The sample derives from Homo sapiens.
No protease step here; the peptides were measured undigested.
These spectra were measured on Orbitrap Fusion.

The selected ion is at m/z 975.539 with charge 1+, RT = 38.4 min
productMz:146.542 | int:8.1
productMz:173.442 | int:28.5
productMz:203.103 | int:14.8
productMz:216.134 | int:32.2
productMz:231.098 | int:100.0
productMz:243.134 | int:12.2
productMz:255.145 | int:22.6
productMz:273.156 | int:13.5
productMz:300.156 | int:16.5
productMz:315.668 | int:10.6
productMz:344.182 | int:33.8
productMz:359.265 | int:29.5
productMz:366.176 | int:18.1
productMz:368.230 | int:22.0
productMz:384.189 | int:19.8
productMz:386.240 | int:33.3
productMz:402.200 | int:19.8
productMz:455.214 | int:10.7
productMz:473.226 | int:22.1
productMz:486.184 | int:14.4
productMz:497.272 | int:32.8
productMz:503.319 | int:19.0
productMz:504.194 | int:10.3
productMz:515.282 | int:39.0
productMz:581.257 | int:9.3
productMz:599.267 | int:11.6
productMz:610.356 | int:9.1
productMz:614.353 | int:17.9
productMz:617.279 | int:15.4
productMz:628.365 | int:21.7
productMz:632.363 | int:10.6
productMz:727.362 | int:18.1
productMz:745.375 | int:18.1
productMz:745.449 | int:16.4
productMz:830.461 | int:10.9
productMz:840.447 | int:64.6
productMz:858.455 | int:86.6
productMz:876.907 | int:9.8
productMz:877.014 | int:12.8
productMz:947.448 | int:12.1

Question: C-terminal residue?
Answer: It is valine (V).

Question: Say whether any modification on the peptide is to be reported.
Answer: Modifications to report: none.

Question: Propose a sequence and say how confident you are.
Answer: {"TEIEGSKLV": 0.99}

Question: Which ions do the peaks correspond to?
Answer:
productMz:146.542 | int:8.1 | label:?
productMz:173.442 | int:28.5 | label:?
productMz:203.103 | int:14.8 | label:a2
productMz:216.134 | int:32.2 | label:int. SK
productMz:231.098 | int:100.0 | label:b2
productMz:243.134 | int:12.2 | label:int. EI
productMz:255.145 | int:22.6 | label:int. GSK-H2O
productMz:273.156 | int:13.5 | label:int. GSK
productMz:300.156 | int:16.5 | label:int. IEG
productMz:315.668 | int:10.6 | label:?
productMz:344.182 | int:33.8 | label:b3
productMz:359.265 | int:29.5 | label:y3
productMz:366.176 | int:18.1 | label:?
productMz:368.230 | int:22.0 | label:?
productMz:384.189 | int:19.8 | label:?
productMz:386.240 | int:33.3 | label:int. GSKL
productMz:402.200 | int:19.8 | label:int. EGSK
productMz:455.214 | int:10.7 | label:b4-H2O
productMz:473.226 | int:22.1 | label:b4
productMz:486.184 | int:14.4 | label:?
productMz:497.272 | int:32.8 | label:?
productMz:503.319 | int:19.0 | label:y5
productMz:504.194 | int:10.3 | label:?
productMz:515.282 | int:39.0 | label:?
productMz:581.257 | int:9.3 | label:?
productMz:599.267 | int:11.6 | label:b6-H2O
productMz:610.356 | int:9.1 | label:?
productMz:614.353 | int:17.9 | label:y6-H2O
productMz:617.279 | int:15.4 | label:b6
productMz:628.365 | int:21.7 | label:?
productMz:632.363 | int:10.6 | label:y6
productMz:727.362 | int:18.1 | label:b7-H2O
productMz:745.375 | int:18.1 | label:b7
productMz:745.449 | int:16.4 | label:y7
productMz:830.461 | int:10.9 | label:a8
productMz:840.447 | int:64.6 | label:b8-H2O
productMz:858.455 | int:86.6 | label:b8
productMz:876.907 | int:9.8 | label:?
productMz:877.014 | int:12.8 | label:?
productMz:947.448 | int:12.1 | label:?

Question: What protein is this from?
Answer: Dolichyl-phosphate beta-glucosyltransferase (ALG5, Q9Y673), residues 283 to 291.

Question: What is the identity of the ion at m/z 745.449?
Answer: The ion y7 gives the peak at m/z 745.449; it corresponds to the last 7 residues (IEGSKLV), charge 1+.

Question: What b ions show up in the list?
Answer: b2, b3, b4, b6, b7 and b8.

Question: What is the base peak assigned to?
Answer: Ion: b2. m/z: 231.098. Corresponds to the first 2 residues (TE), charge 1+.